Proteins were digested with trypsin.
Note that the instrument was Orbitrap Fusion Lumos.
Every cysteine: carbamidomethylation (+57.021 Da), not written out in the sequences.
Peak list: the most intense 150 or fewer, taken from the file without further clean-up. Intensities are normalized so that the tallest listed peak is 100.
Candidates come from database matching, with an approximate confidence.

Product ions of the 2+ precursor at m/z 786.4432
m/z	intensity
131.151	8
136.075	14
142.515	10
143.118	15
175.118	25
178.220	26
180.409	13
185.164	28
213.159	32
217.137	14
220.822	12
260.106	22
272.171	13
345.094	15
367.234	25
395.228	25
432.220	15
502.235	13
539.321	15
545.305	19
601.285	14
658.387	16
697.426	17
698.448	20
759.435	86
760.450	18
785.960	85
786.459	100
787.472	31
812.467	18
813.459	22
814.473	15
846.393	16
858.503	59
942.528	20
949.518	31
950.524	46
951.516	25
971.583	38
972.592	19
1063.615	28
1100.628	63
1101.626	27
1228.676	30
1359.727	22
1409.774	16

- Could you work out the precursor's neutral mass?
  Applying (m/z − 1.00728) × 2 yields 1570.872 Da.

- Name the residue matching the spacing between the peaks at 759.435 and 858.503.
  The residue matching the gap of 99.068 is valine (V), residue mass 99.068.

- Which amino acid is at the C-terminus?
  Arginine, R.

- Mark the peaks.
  175.118 -> y1, 432.220 -> y3, 545.305 -> y4, 658.387 -> y5, 759.435 -> y6, 858.503 -> y7, 971.583 -> y8, 1100.628 -> y9, 1228.676 -> y10, 1359.727 -> y11, 213.159 -> b2, 813.459 -> b7, 185.164 -> a2, 260.106 -> MQ internal, 502.235 -> LMQE internal, 972.592 -> y8+i, 1101.626 -> y9+i

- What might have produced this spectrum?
  VLMQELVTLIEQR
Match confidence: almost certain

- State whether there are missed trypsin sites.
  No, none.

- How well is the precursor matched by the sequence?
  -2.2 ppm, based on a calculated m/z of 786.4449.

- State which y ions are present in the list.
  y1, y3, y4, y5, y6, y7, y8, y9, y10 and y11.